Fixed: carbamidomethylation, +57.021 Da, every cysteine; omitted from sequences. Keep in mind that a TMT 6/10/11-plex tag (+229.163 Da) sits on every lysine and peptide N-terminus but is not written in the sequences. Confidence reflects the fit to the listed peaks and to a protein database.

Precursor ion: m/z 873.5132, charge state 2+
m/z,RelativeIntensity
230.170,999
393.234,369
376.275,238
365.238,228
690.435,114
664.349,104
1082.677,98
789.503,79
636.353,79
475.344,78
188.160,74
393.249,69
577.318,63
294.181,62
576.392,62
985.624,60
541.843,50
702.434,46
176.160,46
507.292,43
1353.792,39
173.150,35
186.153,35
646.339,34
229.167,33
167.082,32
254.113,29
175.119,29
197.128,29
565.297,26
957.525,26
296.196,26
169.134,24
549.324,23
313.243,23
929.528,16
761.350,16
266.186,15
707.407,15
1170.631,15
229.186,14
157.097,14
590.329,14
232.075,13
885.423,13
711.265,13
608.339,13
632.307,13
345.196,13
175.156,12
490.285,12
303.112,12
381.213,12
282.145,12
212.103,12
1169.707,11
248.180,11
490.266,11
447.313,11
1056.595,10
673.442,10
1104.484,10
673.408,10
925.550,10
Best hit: YPSSPPVVNTVK (firm)
Mods: only the fixed ones | Formula: C75[13C]8H134N16[15N]2O22 | Monoisotopic mass: 1745.0129 Da | Precursor error: -0.6 ppm | Bond coverage: 10 of 11 | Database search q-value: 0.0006 | Cleavage: one end was not made by the enzyme
Marked peaks: 169.134: PV-CO internal, 197.128: PV internal, 230.170: whole tag, 282.145: SPP internal, 294.181: PPV internal, 296.196: PVV internal, 365.238: a1, 376.275: y1, 381.213: SPPV internal, 393.234: b1, 393.249: PPVV internal, 475.344: y2, 490.285: b2, 507.292: PPVVN internal, 541.843: y8++, 549.324: a3, 565.297: PSSPPV internal, 576.392: y3, 577.318: b3, 608.339: PPVVNT internal, 636.353: a4, 646.339: b4-H2O, 664.349: b4, 673.408: y4-NH3, 690.435: y4, 789.503: y5, 929.528: a7, 957.525: b7, 985.624: y7, 1056.595: b8, 1082.677: y8, 1169.707: y9, 1170.631: b9, 1353.792: y11

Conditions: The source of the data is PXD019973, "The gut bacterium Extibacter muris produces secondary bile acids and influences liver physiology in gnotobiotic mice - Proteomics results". organism=Mus musculus. Experimental condition: material: liver. Protein cleavage by trypsin. The mass spectrometer used for acquisition was Q Exactive HF.